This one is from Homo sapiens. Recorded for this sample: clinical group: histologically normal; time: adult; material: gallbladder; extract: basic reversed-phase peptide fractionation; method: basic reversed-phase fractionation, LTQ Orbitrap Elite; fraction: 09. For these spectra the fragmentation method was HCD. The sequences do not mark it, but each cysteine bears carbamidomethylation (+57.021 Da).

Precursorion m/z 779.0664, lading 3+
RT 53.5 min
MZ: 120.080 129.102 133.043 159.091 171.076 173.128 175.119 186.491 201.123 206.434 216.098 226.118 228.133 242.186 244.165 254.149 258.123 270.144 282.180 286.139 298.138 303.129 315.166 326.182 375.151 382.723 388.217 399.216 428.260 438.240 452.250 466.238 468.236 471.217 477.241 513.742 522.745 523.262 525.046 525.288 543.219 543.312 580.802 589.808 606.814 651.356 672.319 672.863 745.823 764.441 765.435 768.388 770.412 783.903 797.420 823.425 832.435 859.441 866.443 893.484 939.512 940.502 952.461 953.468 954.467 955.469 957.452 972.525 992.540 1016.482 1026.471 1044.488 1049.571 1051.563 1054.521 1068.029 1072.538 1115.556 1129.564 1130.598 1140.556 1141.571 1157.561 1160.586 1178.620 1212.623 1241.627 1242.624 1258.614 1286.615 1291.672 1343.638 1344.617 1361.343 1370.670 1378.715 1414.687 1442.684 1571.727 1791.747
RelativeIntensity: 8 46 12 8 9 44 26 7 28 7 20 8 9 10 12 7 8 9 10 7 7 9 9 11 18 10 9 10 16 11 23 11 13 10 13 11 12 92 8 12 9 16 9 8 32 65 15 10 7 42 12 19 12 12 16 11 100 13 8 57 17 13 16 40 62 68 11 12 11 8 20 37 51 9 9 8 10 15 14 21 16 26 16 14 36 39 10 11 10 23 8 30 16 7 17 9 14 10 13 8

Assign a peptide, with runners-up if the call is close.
{"SLARPQGSCSLEGVEIKGGSFR": "secure, 99%"}

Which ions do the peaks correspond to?
523.262  y5
955.469  b19-NH3^2
651.356  y6
954.467  y18^2
893.484  y8
1049.571  y10
173.128  a2
764.441  y7
1044.488  b10
1178.620  y11
1343.638  b13
201.123  b2
175.119  y1
1286.615  b12
1026.471  b10-H2O
1140.556  b11-NH3
1157.561  b11
797.420  b8
428.260  b4
672.319  b13^2
1115.556  y21-H2O^2
1160.586  y11-H2O
1571.727  b15
525.288  y10^2
522.745  b10^2
244.165  a3
133.043  immonium C(cam)
438.240  y8-H2O^2
466.238  y4
957.452  b9
326.182  y6^2
992.540  y9
513.742  b10-H2O^2
399.216  b8^2
1442.684  b14
1072.538  b21-NH3^2
242.186  int(IK)
1258.614  a12
382.723  y7^2
1378.715  y13
580.802  y11-H2O^2
589.808  y11^2
120.080  immonium F
226.118  int(PQ)
1068.029  y20^2
254.149  b3-H2O
286.139  int(EGV)

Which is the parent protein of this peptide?
Complement factor B (CFB, P00751), residues 29 to 50.

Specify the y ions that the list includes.
y1, y4, y5, y6, y7, y8, y9, y10, y11, y13, y18 and y20.

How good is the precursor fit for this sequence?
The error is +1.0 ppm relative to the theoretical m/z of 779.0656.